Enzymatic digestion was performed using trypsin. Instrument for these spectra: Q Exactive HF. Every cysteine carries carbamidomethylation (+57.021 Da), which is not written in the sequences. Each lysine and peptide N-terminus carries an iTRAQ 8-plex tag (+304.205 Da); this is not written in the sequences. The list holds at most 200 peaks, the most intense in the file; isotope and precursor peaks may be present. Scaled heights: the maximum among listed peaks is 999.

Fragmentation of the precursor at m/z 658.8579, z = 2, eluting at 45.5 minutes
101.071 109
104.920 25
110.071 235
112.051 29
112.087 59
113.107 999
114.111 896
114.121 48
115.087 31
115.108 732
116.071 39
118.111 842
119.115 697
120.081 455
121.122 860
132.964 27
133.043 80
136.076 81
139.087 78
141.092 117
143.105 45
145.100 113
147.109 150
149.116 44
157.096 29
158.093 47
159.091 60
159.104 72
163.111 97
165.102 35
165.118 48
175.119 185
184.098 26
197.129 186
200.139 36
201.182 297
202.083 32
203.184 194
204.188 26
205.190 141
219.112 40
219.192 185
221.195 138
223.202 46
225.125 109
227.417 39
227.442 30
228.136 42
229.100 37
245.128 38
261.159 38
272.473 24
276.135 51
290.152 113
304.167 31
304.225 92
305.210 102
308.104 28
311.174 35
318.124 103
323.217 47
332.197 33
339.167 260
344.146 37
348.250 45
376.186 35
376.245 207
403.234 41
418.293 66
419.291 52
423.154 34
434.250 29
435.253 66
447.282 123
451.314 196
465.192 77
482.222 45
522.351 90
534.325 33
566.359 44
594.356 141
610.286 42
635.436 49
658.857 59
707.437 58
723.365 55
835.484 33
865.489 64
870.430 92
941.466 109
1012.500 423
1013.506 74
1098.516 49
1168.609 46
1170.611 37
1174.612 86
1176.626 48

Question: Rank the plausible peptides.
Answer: AAFLQFCR, probability 99%

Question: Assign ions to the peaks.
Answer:
101.07,Imm-Q
112.09,Imm-R-NH3
113.11,reporter ion
114.11,reporter ion
114.12,reporter ion
115.11,reporter ion
118.11,reporter ion
119.12,reporter ion
121.12,reporter ion
133.04,Imm-C(cam)
158.09,y1-NH3
175.12,y1
318.12,y2-NH3
332.20,AFL internal
348.25,a1
376.25,b1
419.29,a2
447.28,b2
465.19,y3-NH3
482.22,y3
566.36,a3
594.36,b3
610.29,y4
658.86,p++
707.44,b4
723.37,y5
835.48,b5
870.43,y6
941.47,y7

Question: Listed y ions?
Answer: y1, y3, y4, y5, y6 and y7.

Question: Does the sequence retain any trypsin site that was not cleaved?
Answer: Missed cleavages: none.

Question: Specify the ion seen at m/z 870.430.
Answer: The peak at m/z 870.430 belongs to y6, i.e. the last 6 residues (FLQFCR), charge 1+.

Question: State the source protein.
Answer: Nuclear pore complex protein Nup133 (NUP133, A0A452G6M0), residues 524 to 531.